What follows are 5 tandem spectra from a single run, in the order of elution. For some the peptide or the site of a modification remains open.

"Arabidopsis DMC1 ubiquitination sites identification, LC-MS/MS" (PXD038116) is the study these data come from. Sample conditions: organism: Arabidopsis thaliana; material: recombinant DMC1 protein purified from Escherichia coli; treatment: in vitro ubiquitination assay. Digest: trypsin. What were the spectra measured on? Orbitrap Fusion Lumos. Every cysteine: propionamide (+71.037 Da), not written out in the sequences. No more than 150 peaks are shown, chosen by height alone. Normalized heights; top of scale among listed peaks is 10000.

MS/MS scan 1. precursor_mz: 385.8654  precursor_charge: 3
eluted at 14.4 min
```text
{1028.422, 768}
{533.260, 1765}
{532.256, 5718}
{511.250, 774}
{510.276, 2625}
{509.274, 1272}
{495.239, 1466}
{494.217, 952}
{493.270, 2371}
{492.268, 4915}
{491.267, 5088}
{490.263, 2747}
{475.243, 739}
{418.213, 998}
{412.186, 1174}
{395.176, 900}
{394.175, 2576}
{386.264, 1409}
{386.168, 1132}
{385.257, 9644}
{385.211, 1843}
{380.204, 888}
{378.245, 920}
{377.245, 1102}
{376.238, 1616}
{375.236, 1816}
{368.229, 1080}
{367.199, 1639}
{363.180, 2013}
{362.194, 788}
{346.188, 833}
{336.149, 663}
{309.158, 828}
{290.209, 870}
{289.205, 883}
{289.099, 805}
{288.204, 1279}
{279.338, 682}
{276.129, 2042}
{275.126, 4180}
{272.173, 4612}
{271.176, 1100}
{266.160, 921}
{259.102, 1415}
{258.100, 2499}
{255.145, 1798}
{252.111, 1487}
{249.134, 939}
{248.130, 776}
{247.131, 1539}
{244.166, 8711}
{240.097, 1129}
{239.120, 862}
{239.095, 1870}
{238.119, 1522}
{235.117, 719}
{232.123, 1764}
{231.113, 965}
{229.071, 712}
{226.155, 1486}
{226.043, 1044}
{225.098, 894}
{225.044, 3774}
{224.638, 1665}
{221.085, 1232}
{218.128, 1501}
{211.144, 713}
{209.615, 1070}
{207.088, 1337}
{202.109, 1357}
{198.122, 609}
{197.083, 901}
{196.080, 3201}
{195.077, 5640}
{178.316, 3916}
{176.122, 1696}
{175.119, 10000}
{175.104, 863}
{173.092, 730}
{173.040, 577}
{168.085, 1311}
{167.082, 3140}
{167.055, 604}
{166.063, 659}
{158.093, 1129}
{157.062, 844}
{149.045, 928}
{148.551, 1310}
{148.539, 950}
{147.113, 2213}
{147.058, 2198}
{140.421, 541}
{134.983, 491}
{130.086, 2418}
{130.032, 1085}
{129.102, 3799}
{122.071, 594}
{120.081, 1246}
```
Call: KHNMLGGCPK (prob. 99%)
Peak annotations:
244.17: y2
532.26: y5
129.10: y1-H2O
130.09: y1-NH3
147.11: y1
363.18: b3-NH3
533.26: y5 iso1
238.12: y4++
226.16: y2-H2O
418.21: y3
494.22: b4-NH3
249.13: b2-NH3
266.16: b2
380.20: b3
289.10: int. GGC
362.19: b3-H2O
511.25: b4
475.24: y4

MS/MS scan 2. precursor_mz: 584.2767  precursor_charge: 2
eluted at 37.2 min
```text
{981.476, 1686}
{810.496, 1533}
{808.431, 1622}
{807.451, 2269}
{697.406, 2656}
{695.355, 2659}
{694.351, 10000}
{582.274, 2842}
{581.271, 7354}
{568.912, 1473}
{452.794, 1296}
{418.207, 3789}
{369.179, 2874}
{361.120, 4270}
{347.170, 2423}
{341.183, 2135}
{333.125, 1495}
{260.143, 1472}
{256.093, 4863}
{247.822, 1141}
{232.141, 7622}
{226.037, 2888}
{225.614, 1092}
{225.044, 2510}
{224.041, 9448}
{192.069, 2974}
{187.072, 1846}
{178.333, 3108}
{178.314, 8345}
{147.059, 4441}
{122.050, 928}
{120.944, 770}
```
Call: ADCLLYAN[Deamidated]GR (prob. 99%)
Peak annotations:
694.35: y6
232.14: y2
581.27: y5
361.12: b3
418.21: y4
582.27: y5 iso1
695.36: y6 iso1
347.17: y3
807.45: y7
187.07: b2
981.48: y8
333.13: a3

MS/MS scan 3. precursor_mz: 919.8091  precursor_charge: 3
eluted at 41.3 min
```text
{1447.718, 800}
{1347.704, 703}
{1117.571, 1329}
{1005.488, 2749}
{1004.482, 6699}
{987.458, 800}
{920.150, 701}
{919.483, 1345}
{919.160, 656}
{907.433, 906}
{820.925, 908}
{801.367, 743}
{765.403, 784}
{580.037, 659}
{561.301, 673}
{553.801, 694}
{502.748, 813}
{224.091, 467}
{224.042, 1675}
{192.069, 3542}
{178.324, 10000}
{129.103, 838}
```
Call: SGKTQLAHTLCVTTQLPTNMKGGN[Deamidated]GK (prob. 50%)
Peak annotations:
1004.48: y10
1005.49: y10 iso1
1117.57: y11
820.93: b15++
907.43: y9
129.10: y1-H2O
502.75: y10++
987.46: y10-NH3
1447.72: y14
561.30: y6

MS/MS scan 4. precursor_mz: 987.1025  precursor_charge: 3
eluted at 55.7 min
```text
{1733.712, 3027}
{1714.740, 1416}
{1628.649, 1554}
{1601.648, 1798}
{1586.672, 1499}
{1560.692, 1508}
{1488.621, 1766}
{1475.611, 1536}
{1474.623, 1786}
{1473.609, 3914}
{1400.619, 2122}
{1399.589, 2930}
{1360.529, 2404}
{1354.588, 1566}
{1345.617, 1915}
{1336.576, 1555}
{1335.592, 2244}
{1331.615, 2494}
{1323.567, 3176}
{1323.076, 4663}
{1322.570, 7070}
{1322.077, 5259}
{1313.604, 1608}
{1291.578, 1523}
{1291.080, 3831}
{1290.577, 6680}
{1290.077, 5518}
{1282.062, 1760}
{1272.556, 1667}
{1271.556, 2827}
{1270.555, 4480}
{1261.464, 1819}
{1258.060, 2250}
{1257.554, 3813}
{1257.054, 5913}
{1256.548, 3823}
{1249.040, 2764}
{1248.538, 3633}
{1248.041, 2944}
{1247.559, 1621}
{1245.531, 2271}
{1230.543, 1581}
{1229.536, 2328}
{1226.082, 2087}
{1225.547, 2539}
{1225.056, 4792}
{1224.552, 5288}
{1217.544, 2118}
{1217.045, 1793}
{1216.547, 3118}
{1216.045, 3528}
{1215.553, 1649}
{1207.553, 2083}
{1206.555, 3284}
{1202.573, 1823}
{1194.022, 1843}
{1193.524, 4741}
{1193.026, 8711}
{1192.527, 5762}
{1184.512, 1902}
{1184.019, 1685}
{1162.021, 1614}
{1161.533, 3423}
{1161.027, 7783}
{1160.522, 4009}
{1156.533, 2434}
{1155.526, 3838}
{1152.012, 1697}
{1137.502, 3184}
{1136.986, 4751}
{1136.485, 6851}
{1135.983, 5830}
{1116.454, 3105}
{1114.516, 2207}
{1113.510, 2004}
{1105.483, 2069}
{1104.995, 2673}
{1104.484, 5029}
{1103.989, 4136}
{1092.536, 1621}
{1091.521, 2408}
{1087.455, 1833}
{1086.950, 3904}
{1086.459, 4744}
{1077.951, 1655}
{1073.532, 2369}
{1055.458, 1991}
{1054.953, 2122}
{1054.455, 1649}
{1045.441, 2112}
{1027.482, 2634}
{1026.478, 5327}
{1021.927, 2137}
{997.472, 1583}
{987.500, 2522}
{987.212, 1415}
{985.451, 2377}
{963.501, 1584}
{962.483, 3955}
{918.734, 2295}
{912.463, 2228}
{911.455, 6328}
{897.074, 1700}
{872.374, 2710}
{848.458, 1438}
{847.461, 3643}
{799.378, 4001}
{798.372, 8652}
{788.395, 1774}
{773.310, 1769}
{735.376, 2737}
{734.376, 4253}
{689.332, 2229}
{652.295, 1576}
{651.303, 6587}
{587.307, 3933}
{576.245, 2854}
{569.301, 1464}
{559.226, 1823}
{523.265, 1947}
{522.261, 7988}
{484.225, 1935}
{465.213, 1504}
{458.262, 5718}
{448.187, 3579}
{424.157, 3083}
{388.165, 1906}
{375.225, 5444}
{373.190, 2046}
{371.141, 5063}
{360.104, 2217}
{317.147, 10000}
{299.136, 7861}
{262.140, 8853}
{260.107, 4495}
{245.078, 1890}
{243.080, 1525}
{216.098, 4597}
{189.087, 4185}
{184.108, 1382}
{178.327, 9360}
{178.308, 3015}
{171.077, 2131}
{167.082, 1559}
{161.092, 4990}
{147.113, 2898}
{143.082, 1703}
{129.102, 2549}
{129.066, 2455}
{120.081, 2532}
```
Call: TSQMQLVEREENDEDEDLFEM[Oxidation]IDK (prob. 99%)
Peak annotations:
317.15: b3
262.14: y2
1193.03: y19++ iso1
798.37: y6
522.26: y4
299.14: b3-H2O
1161.03: y19-CH4SO++ iso1
1322.57: y21++ iso1
1136.49: y18++ iso1
1290.58: y21-CH4SO++ iso1
651.30: y5
911.46: y7
1257.05: y20++ iso1
1135.98: y18++
1192.53: y19++
458.26: y4-CH4SO
1290.08: y21-CH4SO++
375.23: y3
1026.48: y8
1224.55: y20-CH4SO++
1322.08: y21++
1104.48: y18-CH4SO++ iso1
161.09: a2
1225.06: y20-CH4SO++ iso1
1136.99: y18++ iso2
1086.46: y17++
1193.52: y19++ iso2
1323.08: y21++ iso2
216.10: int. SQ
260.11: int. QM
1270.56: y10
734.38: y6-CH4SO
189.09: b2
1103.99: y18-CH4SO++
1160.52: y19-CH4SO++
799.38: y6 iso1
962.48: y8-CH4SO
587.31: y5-CH4SO
1155.53: y9
1291.08: y21-CH4SO++ iso2
1256.55: y20++
1257.55: y20++ iso2
847.46: y7-CH4SO
1248.54: y20-NH3++ iso1
448.19: b4
1161.53: y19-CH4SO++ iso2
1206.56: y10-CH4SO
1323.57: y21++ iso3
424.16: int. FEM[Oxidation]
1248.04: y20-NH3++
1399.59: y11
147.11: y1
576.25: b5
1271.56: y10 iso1
1249.04: y20-NH3++ iso2
735.38: y6-CH4SO iso1
1105.00: y18-CH4SO++ iso2
1027.48: y8 iso1
129.10: y1-H2O
120.08: Imm-F
1331.62: b11
1156.53: y9 iso1
1091.52: y9-CH4SO
1073.53: b9
1258.06: y20++ iso3
1335.59: y11-CH4SO
689.33: b6
912.46: y7 iso1
360.10: int. DED
1021.93: y16++
171.08: b2-H2O
1054.95: y17-CH4SO++ iso1
1207.55: y10-CH4SO iso1
373.19: int. MQL
1055.46: y17-CH4SO++ iso2
523.27: y4 iso1
388.17: int. QMQ
1184.51: y19-NH3++ iso1
245.08: int. DE
1194.02: y19++ iso3
559.23: b5-NH3
1202.57: b10
788.40: b7
1184.02: y19-NH3++
1272.56: y10 iso2
1077.95: y17-NH3++
1054.46: y17-CH4SO++
1247.56: y20-H2O++
1313.60: b11-H2O
1628.65: y13
1291.58: y21-CH4SO++ iso3
1560.69: b13
848.46: y7-CH4SO iso1

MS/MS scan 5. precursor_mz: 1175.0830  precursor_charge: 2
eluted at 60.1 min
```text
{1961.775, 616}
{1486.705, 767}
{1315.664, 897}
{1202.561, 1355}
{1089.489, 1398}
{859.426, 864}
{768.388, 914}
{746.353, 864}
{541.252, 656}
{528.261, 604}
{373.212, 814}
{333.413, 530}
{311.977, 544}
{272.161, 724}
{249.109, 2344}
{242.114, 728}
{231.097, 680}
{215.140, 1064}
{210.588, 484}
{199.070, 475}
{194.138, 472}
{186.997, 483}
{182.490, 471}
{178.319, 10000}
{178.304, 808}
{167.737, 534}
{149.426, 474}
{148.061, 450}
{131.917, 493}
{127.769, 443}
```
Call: ITTGCQALDDLLGGGIETSAITE (prob. 90%)
Peak annotations:
249.11: y2
1089.49: b10
1202.56: b11
215.14: b2
1315.66: b12
746.35: b7
859.43: b8
373.21: b4
1486.71: b15
272.16: int. SAI
231.10: y2-H2O
148.06: y1